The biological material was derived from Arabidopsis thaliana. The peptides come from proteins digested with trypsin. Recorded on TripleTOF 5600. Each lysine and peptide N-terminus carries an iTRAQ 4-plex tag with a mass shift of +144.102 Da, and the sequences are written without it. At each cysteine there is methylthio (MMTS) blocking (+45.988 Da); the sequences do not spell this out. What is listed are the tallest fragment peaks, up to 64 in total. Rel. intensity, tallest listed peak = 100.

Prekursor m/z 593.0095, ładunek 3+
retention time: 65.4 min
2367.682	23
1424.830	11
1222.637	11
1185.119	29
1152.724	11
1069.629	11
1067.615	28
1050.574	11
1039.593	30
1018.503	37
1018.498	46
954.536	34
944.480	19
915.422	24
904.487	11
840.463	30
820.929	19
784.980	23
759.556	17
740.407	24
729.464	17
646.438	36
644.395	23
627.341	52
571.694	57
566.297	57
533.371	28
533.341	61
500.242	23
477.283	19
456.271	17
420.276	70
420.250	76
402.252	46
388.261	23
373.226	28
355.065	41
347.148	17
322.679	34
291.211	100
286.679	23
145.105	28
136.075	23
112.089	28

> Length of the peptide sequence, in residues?
12 amino acid residues.

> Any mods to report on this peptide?
Yes, it carries oxidation on M6.

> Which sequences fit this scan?
- LDRDLM[+15.9949]NLILEK: 99%

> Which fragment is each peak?
291.21 y1, 322.68 b4++, 373.23 b2, 402.25 y2-H2O, 420.25 y2, 500.24 int DRDL, 533.34 y3, 566.30 b8++, 646.44 y4, 740.41 b5-NH3, 840.46 b6-CH4SO, 1018.50 b7